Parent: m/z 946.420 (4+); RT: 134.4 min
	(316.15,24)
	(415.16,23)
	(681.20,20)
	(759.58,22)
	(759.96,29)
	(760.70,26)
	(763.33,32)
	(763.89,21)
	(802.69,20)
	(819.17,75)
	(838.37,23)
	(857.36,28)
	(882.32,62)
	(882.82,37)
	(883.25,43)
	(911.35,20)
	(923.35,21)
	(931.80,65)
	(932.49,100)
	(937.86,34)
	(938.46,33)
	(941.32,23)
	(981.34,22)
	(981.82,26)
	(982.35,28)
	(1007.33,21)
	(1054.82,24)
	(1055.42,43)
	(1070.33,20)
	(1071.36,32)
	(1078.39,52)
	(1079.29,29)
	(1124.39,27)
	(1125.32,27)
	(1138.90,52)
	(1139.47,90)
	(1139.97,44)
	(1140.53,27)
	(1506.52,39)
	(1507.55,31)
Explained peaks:
y20^2+ 1139.47
y16^2+ 931.80
y15^2+ 882.32
y9 1078.39
y18^2+ 1055.42
b12 1506.52
b12 isotope 1507.55
y9 isotope 1079.29
y20^3+ 759.96
y17^2+ 981.82
b8 941.32
y8 1007.33
b9 1070.33
b15^2+ 911.35
b13^2+ or y21^3+ 802.69
Candidates, best first:
- NSDSFDKFEFC[Carbamidomethyl]EPAFVVGNC[Carbamidomethyl]LQIASDSHQYDR (strong)
Modifications: carbamidomethylation on C11 and carbamidomethylation on C20
Chemical formula: C164H236N44O56S2
Monoisotopic mass: 3781.6413 Da
Explained intensity: 40%
Cleavages seen: 9 of 31
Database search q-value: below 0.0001
Protein's organism: Mus musculus

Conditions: Material from Mus musculus was analysed. Digest: trypsin. Peptides were fragmented with HCD and the spectra were recorded on Orbitrap Fusion Lumos. Fragments were measured at unit resolution, so match them within 0.5 m/z.